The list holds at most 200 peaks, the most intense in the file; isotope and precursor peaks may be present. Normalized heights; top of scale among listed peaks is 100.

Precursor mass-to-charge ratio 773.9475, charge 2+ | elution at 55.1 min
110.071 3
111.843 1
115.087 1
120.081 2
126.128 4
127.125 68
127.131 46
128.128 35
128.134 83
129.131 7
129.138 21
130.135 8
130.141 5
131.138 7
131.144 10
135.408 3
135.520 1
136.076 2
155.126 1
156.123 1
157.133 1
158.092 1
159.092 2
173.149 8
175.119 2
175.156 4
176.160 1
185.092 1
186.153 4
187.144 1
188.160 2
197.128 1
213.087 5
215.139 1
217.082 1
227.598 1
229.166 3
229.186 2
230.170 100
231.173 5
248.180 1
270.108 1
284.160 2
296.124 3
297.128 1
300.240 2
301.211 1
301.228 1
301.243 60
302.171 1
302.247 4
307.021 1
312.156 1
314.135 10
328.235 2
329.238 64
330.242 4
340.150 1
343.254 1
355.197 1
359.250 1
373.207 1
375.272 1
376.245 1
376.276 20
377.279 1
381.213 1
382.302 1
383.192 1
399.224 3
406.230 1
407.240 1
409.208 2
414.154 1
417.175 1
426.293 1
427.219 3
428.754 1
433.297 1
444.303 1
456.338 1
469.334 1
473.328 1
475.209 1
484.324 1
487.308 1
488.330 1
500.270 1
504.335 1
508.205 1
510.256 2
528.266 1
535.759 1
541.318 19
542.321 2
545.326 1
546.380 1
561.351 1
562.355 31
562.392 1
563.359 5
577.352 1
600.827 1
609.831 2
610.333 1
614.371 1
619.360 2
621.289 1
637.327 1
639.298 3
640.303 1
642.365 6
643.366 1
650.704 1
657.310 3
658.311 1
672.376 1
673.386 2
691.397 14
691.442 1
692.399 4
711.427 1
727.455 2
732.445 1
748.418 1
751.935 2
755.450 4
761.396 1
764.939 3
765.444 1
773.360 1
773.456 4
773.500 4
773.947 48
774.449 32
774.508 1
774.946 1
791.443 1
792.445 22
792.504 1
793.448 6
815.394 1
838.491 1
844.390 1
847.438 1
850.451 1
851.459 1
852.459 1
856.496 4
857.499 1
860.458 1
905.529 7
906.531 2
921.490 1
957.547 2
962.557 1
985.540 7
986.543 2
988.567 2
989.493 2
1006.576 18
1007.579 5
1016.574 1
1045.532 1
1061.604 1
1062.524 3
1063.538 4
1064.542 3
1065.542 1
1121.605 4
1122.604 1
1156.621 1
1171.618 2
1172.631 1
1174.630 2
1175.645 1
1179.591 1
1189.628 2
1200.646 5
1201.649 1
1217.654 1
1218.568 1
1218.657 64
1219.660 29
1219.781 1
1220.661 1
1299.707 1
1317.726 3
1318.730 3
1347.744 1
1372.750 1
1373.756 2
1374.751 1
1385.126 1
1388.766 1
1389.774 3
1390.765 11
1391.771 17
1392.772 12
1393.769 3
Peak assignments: 376.276: y1 +K(+229.16), 562.355: y2 +W, 691.397: y3 +E, 792.445: y4 +T, 905.529: y5 +I, 1006.576: y6 +T, 1121.605: y7 +D, 1218.657: y8 +P, 609.831: y8 2+, 329.238: b1 +(+229.16)-V, 426.293: b2 +P, 541.318: b3 +D, 642.365: b4 +T, 755.450: b5 +I, 856.496: b6 +T, 985.540: b7 +E, 1171.618: b8 +W, 359.250: y1-NH3, 545.326: y2-NH3, 673.386: y3-H2O, 988.567: y6-H2O, 1200.646: y8-H2O, 600.827: y8-H2O 2+, 838.491: b6-H2O, 301.243: a1, 614.371: a4, 727.455: a5, 957.547: a7, 764.939: precursor-H2O 2+, 773.947: precursor 2+, 185.092: internal-PD-CO, 187.144: internal-TI-CO, 197.128: internal-TI-H2O, 213.087: internal-PD, 215.139: internal-TI, 217.082: internal-DT, 296.124: internal-PDT-H2O, 314.135: internal-PDT, 417.175: internal-TEW, 427.219: internal-PDTI, 528.266: internal-PDTIT, 657.310: internal-PDTITE, 159.092: Imm-W, 230.170: cleaved tag, 126.128: reporter, 127.125: reporter, 127.131: reporter, 128.128: reporter, 128.134: reporter, 129.131: reporter, 129.138: reporter, 130.135: reporter, 130.141: reporter, 131.138: reporter, 131.144: reporter, 231.173: cleaved tag M+1, 297.128: internal-PDT-H2O M+1, 302.247: a1 M+1, 330.242: b1 M+1, 377.279: y1 M+1, 542.321: b3 M+1, 563.359: y2 M+1, 610.333: y8 2+ M+1, 643.366: b4 M+1, 658.311: internal-PDTITE M+1, 692.399: y3 M+1, 765.444: precursor-H2O 2+ M+1, 774.449: precursor 2+ M+1, 774.946: precursor 2+ M+2, 793.448: y4 M+1, 857.499: b6 M+1, 906.531: y5 M+1, 986.543: b7 M+1, 1007.579: y6 M+1, 1122.604: y7 M+1, 1172.631: b8 M+1, 1201.649: y8-H2O M+1, 1219.660: y8 M+1, 1220.661: y8 M+2
Call: (+229.16)-VPDTITEWK(+229.16) (confidence 0.99)
Mods: a TMT 6/10/11-plex tag on the N-terminus and a TMT 6/10/11-plex tag on K9 | Elemental formula: C66[13C]8H117N13[15N]2O20 | Calculated mass: 1545.8808 Da | Precursor error: -0.3 ppm | Matched intensity: 83% | Cleavages seen: 8 of 8 | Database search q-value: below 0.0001 | Residues the ladder does not order: none

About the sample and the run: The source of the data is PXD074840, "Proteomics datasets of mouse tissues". Organism: Mus musculus. Experimental condition: strain: C57BL/6N; sex: male and female mixed in TMT set. The sample was digested using trypsin. These are HCD spectra acquired on Orbitrap Exploris 240.